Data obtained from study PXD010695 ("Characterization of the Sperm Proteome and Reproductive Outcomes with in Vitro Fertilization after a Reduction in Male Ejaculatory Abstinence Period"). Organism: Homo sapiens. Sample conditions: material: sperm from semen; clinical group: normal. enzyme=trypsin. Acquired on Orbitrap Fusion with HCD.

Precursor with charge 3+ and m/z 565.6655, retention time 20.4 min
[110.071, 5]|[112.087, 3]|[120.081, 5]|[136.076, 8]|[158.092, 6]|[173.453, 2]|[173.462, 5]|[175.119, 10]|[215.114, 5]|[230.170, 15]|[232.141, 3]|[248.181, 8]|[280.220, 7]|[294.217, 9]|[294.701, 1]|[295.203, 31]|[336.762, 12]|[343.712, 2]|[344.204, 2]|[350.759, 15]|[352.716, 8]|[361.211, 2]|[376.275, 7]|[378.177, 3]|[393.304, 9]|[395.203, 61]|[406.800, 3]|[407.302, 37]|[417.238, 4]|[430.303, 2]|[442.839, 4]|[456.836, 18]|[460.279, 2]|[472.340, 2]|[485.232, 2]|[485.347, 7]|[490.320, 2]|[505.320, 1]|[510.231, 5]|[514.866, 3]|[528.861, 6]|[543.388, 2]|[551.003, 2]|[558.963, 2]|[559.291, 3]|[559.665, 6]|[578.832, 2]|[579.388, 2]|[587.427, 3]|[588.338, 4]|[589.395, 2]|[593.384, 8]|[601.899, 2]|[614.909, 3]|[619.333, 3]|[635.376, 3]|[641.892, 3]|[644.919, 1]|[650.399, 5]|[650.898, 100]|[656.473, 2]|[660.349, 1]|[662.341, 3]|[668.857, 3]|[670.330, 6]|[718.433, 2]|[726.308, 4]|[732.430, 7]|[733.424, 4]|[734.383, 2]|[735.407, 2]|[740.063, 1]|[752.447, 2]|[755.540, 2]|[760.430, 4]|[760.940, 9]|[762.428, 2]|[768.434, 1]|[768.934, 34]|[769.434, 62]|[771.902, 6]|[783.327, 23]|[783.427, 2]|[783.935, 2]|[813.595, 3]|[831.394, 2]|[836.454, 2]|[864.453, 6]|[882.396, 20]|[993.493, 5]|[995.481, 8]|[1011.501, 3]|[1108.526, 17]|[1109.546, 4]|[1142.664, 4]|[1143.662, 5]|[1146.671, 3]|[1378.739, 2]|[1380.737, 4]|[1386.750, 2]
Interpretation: [TMT6plex]-K[TMT6plex]LLVGSEDYGR, 0.99
PTMs: a TMT 6/10/11-plex tag on the N-terminus and a TMT 6/10/11-plex tag on K1
Molecular formula: C70[13C]8H129N17[15N]2O22
Calculated monoisotopic mass: 1693.9769 Da
Bond coverage: 10 of 10
Source protein: Spectrin alpha chain, non-erythrocytic 1 (SPTAN1, Q13813)
Protein positions: 1784-1794
Observed mass: 1693.975 Da
Residues whose order the peaks leave open: none
Annotated peaks: 175.12 is y1, 232.14 is y2, 395.20 is y3, 510.23 is y4, 726.31 is y6, 783.33 is y7, 882.40 is y8, 995.48 is y9, 587.43 is b1, 294.22 is b1(2+), 350.76 is b2(2+), 813.60 is b3, 407.30 is b3(2+), 456.84 is b4(2+), 485.35 is b5(2+), 528.86 is b6(2+), 593.38 is b7(2+), 650.90 is b8(2+), 732.43 is b9(2+), 760.94 is b10(2+), 158.09 is y1-NH3, 215.11 is y2-NH3, 378.18 is y3-NH3, 641.89 is b8-H2O(2+), 559.67 is precursor-H2O(3+), 112.09 is imm(R-NH3), 136.08 is imm(Y), 230.17 is intact tag